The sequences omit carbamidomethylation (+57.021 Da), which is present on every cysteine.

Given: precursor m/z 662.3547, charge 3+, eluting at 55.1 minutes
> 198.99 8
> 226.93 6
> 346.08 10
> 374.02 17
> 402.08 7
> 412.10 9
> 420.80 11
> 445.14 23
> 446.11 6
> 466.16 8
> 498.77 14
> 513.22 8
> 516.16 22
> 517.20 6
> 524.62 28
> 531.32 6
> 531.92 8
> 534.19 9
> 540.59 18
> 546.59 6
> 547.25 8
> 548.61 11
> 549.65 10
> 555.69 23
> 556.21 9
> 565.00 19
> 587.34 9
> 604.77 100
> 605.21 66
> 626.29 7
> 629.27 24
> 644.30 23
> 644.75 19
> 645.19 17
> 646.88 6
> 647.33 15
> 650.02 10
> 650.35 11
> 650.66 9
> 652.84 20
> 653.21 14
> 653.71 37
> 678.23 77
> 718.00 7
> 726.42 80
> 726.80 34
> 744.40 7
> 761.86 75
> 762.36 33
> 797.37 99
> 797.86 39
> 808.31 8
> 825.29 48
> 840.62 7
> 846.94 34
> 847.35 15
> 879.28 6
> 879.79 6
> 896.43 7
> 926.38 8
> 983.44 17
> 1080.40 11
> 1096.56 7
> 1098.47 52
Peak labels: y11^2 at 604.77 | y15^2 at 797.37 | y13^2 at 726.42 | y14^2 at 761.86 | y16^2 at 846.94 | b6-H2O at 644.30 | b4-H2O at 445.14 | b5-H2O at 516.16 | b3-H2O at 374.02 | y9^2 at 498.77 | y8^2 at 420.80 | b12^2 at 650.35 | b5 at 534.19 | y10^2 at 556.21 | y5 at 587.34 | y8 at 840.62 | b5-H2O iso1 at 517.20 | b4-H2O iso1 at 446.11
Interpretation: EYVAAQDPDRPGVLVLSR, probability 99%
Mods: none; Elemental formula: C87H141N25O28; Calculated mass: 1984.0378 Da; Precursor error: +2.3 ppm; Bond coverage: 10 of 17; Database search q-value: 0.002; Stretches of unproven order: E1-Y2, Q6-D7, P11-G12, L14-R18

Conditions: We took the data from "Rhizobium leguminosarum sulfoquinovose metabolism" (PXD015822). In terms of species, the sample is from Rhizobium cf. leguminosarum. Experimental condition: material: whole cell lysate; treatment: sulfoquinovose. Proteins were subjected to digestion with trypsin. Instrument: LTQ Orbitrap Elite, CID. Fragment tolerance: 0.5 m/z.